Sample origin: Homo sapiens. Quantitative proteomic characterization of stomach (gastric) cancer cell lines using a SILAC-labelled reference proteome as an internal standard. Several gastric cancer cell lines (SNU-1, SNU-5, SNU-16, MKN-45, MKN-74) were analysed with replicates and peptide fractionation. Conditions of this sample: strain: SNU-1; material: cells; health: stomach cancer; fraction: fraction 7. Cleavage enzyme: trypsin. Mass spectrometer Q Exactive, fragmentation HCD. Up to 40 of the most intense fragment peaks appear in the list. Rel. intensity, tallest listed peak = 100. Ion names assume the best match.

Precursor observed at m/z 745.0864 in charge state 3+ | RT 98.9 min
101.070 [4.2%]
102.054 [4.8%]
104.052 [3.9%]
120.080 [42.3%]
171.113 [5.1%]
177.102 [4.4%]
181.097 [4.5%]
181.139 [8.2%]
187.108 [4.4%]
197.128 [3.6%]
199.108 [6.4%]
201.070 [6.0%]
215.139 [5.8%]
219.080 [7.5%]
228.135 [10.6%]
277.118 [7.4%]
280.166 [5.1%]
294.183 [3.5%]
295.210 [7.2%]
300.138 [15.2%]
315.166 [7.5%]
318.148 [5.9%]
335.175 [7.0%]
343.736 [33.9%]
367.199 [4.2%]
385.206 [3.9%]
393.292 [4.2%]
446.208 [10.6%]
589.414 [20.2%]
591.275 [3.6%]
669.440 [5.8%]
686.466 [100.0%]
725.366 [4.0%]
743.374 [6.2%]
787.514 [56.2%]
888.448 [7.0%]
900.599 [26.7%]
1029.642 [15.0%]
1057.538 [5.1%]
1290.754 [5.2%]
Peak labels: [(181.139, "y1"), (393.292, "y3"), (589.414, "y5"), (295.210, "y5++"), (686.466, "y6"), (343.736, "y6++"), (787.514, "y7"), (900.599, "y8"), (1029.642, "y9"), (1290.754, "y12"), (219.080, "b2"), (318.148, "b3"), (446.208, "b4"), (743.374, "b7"), (1057.538, "b11"), (669.440, "y6-NH3"), (201.070, "b2-H2O"), (300.138, "b3-H2O"), (725.366, "b7-H2O"), (171.113, "int. LG"), (181.097, "int. PT-H2O"), (187.108, "int. SV"), (197.128, "int. PV"), (199.108, "int. PT"), (215.139, "int. IT"), (228.135, "int. VQ"), (277.118, "int. FE"), (294.183, "int. PPV"), (315.166, "int. SVQ"), (385.206, "int. PTVS"), (101.070, "imm Q"), (102.054, "imm E"), (104.052, "imm M"), (120.080, "imm F")]
Assignment: MSVQPTVSLGGFEITPPVVLR(+6.02) (confident)
Mods: a heavy SILAC label on R21
Cleavages seen: 13 of 20
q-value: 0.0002
Protein: Nucleophosmin (NPM1, P06748)
Organism: Homo sapiens
Precursor neutral mass: 2232.237 Da